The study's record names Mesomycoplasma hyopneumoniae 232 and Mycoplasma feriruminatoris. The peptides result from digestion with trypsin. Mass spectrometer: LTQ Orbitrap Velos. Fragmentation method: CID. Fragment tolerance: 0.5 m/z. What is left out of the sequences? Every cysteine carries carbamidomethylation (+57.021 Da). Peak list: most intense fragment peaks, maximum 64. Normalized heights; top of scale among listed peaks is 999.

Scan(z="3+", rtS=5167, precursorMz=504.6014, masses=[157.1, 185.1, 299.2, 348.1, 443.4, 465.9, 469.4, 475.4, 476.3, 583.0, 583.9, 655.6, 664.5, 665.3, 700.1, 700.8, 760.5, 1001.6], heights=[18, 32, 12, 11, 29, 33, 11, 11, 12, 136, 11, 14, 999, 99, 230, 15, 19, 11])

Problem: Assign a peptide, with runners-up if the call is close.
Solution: LAYYAGLFHDLTK, 99%

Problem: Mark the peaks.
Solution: y_4 476.3 | y_6 +FH 760.5 | y_8++ +GL 465.9 | y_9 +A 1001.6 | y_10++ +Y 583.0 | y_11++ +Y 664.5 | y_11+++ 443.4 | y_12++ +A 700.1 | b_2 +LA 185.1

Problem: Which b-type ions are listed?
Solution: b2.

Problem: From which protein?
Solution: Probable nicotinate-nucleotide adenylyltransferase (nadD, Q600I1, Mesomycoplasma hyopneumoniae), residues 223 to 235.

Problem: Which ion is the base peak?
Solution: It is y_11++ at m/z 664.5: the last 11 residues (YYAGLFHDLTK), charge 2+.